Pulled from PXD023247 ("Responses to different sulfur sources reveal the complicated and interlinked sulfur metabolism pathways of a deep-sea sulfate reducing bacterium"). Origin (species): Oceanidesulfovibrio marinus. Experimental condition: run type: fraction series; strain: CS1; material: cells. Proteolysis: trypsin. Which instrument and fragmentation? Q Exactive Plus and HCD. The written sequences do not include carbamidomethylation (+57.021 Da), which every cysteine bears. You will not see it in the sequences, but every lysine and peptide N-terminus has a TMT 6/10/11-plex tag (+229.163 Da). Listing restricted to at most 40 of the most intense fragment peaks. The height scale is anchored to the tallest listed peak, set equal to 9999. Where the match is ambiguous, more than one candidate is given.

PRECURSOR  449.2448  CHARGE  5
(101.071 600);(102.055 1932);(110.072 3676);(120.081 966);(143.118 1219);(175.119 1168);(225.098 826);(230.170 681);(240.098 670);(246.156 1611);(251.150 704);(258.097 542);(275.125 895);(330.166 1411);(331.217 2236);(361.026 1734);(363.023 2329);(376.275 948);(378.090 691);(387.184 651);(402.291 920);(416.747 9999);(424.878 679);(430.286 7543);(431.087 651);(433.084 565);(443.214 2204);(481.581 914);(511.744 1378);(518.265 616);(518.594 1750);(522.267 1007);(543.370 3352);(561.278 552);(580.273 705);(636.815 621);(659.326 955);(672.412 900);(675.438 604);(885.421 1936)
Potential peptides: {"TVLEQGILHHPEHFEAR": 0.99}
Calculated monoisotopic mass: 2241.1857 Da | Error: +0.8 ppm | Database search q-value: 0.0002 | Precursor neutral mass: 2241.188 Da | Order taken from the database: G6-I7, P11-E12, F14-E15
Peaks accounted for: b2 = 430.286; Imm-H = 110.072; b3 = 543.370; b1 = 331.217; y7²⁺ = 443.214; y7 = 885.421; Imm-E = 102.055; y2 = 246.156; y5²⁺ = 330.166; y8²⁺ = 511.744; y1 = 175.119; y4 = 522.267; Imm-F = 120.081; y5 = 659.326; a2 = 402.291; y12³⁺ = 481.581; b4 = 672.412; internal HH = 275.125; y9²⁺ = 580.273; internal LH = 251.150; whole tag = 230.170; y10³⁺ = 424.878; y9³⁺ = 387.184; y10²⁺ = 636.815; Imm-Q = 101.071